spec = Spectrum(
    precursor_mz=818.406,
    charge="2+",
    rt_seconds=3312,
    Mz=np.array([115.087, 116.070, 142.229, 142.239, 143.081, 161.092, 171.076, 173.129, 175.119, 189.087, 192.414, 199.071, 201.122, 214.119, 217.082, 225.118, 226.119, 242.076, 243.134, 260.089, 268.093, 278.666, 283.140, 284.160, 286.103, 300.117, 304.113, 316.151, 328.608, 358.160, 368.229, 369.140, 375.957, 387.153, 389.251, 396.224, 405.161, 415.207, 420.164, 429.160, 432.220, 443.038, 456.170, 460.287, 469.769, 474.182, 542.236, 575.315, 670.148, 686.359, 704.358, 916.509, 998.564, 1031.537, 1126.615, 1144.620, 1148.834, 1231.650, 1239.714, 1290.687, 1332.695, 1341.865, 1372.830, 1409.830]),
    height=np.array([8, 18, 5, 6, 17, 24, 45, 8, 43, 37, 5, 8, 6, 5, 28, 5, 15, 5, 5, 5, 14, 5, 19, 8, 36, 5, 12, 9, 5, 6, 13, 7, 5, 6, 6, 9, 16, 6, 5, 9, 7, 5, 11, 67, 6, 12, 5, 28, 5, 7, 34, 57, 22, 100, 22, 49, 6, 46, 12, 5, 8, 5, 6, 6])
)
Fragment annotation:
175.12	y1+ +R
389.25	y3+ +TL
460.29	y4+ +A
575.32	y5+ +D
704.36	y6+ +E
916.51	y8+ +VL
1031.54	y9+ +D
1144.62	y10+ +L
1231.65	y11+ +S
1332.70	y12+ +T
189.09	b2+ +ST
304.11	b3+ +D
405.16	b4+ +T
1126.62	y10-H2O+
171.08	b2-H2O+
286.10	b3-H2O+
387.15	b4-H2O+
474.18	b5-H2O+
161.09	a2+
173.13	internal SL-CO
199.07	internal TD-H2O
201.12	internal SL
217.08	internal TD
243.13	internal LE
316.15	internal SLD
358.16	internal LED
Match: STDTSLDVLEDATLR, 0.99
Chemical formula: C67H114N18O29; Intensity explained: 70%; Protein: Sodium channel protein type 7 subunit alpha (SCN7A, Q01118); Protein positions: 445-459; Species: Homo sapiens; Measured neutral mass: 1634.797 Da

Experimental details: In terms of species, the sample is from Homo sapiens. Experimental condition: clinical group: histologically normal; time: adult; material: lung; extract: SDS-PAGE gel protein fractionation; method: gel fractionation, LTQ Orbitrap Velos; fraction: 02. Fragmentation technique: HCD.